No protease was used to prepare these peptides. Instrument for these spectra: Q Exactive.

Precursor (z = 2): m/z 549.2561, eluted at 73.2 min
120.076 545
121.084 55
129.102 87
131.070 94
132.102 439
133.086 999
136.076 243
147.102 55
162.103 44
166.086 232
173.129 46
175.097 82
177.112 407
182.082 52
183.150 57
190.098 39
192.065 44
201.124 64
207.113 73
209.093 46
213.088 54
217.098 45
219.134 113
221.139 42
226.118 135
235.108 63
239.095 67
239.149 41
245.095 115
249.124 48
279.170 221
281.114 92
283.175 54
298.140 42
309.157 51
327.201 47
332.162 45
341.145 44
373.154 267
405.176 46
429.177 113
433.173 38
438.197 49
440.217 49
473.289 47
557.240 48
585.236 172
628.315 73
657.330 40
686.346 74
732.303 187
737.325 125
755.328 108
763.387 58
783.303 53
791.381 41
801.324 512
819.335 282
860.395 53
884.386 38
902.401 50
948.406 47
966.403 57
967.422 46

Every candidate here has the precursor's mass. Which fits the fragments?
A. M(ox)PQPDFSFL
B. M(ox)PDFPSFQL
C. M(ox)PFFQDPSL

M(ox)PQPDFSFL, listed as A. Matching the b and y ions to the spectrum gives 8 for A, 3 for B and 4 for C.

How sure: very high, 99%
Marked peaks: 132.102 is y1+, 279.170 is y2+, 245.095 is b2+, 373.154 is b3+, 585.236 is b5+, 732.303 is b6+, 819.335 is b7+, 966.403 is b8+, 309.157 is b3-CH4SO+, 801.324 is b7-H2O+, 902.401 is b8-CH4SO+, 217.098 is a2+, 557.240 is a5+, 341.145 is int(QPD), 438.197 is int(PQPD)